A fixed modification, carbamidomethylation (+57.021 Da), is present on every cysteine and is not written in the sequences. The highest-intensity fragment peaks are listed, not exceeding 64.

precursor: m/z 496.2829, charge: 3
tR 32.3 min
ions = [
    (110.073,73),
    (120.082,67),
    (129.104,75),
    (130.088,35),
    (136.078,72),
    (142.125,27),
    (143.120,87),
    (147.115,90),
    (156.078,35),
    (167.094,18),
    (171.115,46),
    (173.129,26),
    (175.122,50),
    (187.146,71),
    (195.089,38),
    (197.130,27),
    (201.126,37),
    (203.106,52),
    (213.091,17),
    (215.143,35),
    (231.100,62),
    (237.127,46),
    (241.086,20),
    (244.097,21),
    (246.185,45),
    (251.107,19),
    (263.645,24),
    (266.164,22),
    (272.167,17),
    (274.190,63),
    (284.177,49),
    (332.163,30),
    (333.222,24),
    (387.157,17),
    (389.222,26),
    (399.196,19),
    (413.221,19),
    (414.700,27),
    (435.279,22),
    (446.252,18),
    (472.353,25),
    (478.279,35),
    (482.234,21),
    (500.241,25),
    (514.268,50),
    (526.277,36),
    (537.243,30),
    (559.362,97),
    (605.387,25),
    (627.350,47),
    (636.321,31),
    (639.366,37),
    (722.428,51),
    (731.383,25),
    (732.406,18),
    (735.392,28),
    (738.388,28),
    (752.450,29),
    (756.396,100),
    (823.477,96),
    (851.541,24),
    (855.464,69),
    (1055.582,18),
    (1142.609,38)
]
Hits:
#1 GHDQVVVLLHDVR (99%)
Formula: C65H107N21O19
Bond coverage: 9 of 12
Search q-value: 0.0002
Measured neutral mass: 1485.827 Da
Cleavage: one end was not made by the enzyme
Residues whose order the peaks leave open: G1-H2, D3-V5
Fragment matches: 110.073 = imm H | 167.094 = a(2) | 175.122 = y(1) | 195.089 = b(2) | 263.645 = y(4)(2+) | 274.190 = y(2) | 389.222 = y(3) | 526.277 = y(4) | 537.243 = b(5) | 636.321 = b(6) | 639.366 = y(5) | 735.392 = b(7) | 752.450 = y(6)

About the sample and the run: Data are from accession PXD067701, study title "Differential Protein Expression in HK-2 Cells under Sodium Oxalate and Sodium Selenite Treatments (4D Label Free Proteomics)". Material from Homo sapiens was analysed. Sample conditions: strain: HK-2; material: cells; treatment: sodium oxalate. enzyme=trypsin. Instrument = Q Exactive; fragmentation = HCD.